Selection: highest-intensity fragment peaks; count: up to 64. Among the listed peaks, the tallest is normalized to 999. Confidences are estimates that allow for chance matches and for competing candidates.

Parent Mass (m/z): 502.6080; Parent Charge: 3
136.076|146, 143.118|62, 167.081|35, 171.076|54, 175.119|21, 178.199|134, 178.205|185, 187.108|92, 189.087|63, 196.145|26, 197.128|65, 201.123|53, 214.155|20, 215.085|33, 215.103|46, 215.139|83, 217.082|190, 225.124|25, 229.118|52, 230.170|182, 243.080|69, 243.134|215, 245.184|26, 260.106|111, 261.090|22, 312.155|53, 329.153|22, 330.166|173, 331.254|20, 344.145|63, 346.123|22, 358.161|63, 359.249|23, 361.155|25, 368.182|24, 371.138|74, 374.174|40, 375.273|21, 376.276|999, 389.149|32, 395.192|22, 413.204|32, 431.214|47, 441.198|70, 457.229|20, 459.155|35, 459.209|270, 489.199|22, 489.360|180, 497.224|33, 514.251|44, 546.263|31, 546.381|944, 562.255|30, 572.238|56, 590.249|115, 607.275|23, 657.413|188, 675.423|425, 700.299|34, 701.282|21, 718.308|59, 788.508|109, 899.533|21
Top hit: TDLEMQIEGLK(tmt), probability 99%
Mods: a TMT 6/10/11-plex tag on K11
Calculated monoisotopic mass: 1504.8010 Da
Bond coverage: 9 of 10
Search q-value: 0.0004
From protein: Keratin, type I cytoskeletal 16 (KRT16, P08779)
Residues: 235-245
Taxon: Homo sapiens
Neutral mass: 1504.802 Da
Residues the ladder does not order: T1-D2
Peaks accounted for: 189.087: a2+, 201.123: int(DL-CO), 215.139: int(LE-CO), 217.082: b2+, 225.124: int(LE-H2O), 229.118: int(DL), 230.170: cleaved tag, 243.080: int(EM-H2O), 243.134: int(LE), 245.184: y2++, 260.106: int(MQ), 261.090: int(EM), 312.155: b3-H2O+, 330.166: b3+, 358.161: int(DLE), 359.249: y1-NH3+, 371.138: int(EMQ-H2O), 374.174: int(LEM), 376.276: y1+, 389.149: int(EMQ), 431.214: a4+, 441.198: b4-H2O+, 459.209: b4+, 489.199: int(DLEM), 489.360: y2+, 546.381: y3+, 562.255: a5+, 572.238: b5-H2O+, 590.249: b5+, 657.413: y4-H2O+, 675.423: y4+, 700.299: b6-H2O+, 701.282: b6-NH3+, 718.308: b6+, 788.508: y5+, 899.533: y6-NH3+

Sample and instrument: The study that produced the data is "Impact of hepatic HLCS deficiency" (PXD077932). The material is from Mus musculus. The sample: run type: fraction series; material: liver; genotype: Hlcs floxed; time: 24 h fasted; tmt mix: eGFP-injected control and iCre-injected Hlcs liver knockout; fraction: 19. Digestion: trypsin. Run on Orbitrap Fusion Lumos, fragmented with HCD.